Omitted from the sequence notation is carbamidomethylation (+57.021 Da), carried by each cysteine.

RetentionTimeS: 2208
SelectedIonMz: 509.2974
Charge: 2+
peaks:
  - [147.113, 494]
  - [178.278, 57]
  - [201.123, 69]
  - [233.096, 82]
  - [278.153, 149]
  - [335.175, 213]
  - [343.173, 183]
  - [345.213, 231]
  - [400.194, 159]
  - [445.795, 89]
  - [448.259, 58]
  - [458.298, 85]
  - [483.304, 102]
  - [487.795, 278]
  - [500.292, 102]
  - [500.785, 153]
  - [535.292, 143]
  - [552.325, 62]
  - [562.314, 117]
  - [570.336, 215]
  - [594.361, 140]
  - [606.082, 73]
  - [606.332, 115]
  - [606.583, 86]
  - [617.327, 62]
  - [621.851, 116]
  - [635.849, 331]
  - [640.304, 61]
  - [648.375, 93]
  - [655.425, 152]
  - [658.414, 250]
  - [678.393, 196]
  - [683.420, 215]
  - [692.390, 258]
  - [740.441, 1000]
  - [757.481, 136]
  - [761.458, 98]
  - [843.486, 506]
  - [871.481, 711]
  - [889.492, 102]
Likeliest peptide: [Carbamyl]-GRLLSLGMK
How sure: 0.85
Alternatives: none of these (0.15)
Formula: C43H80N14O12S
Theoretical neutral mass: 1016.5801 Da
Precursor error: +0.2 ppm
Explained intensity: 59%
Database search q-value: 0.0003
Neutral mass: 1016.580 Da
Residues whose order the peaks leave open: G1-R2
Interpreted peaks:
m/z 147.11: y(1)
m/z 201.12: int(LS)
m/z 278.15: y(2)
m/z 335.18: y(3)
m/z 448.26: y(4)
m/z 483.30: b(4)
m/z 500.29: prec-H2O^2
m/z 500.79: prec-NH3^2
m/z 535.29: y(5)
m/z 552.33: b(5)-H2O
m/z 570.34: b(5)
m/z 648.38: y(6)
m/z 655.43: a(6)
m/z 683.42: b(6)
m/z 740.44: b(7)
m/z 761.46: y(7)
m/z 843.49: a(8)
m/z 871.48: b(8)

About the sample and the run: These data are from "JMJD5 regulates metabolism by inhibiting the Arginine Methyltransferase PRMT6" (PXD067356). The study covers Homo sapiens and Mus musculus. Sample conditions: genotype: JMJD5 catalytically dead mutant. Digestion protease: trypsin. MS/MS on Orbitrap Fusion Lumos, fragmentation by HCD.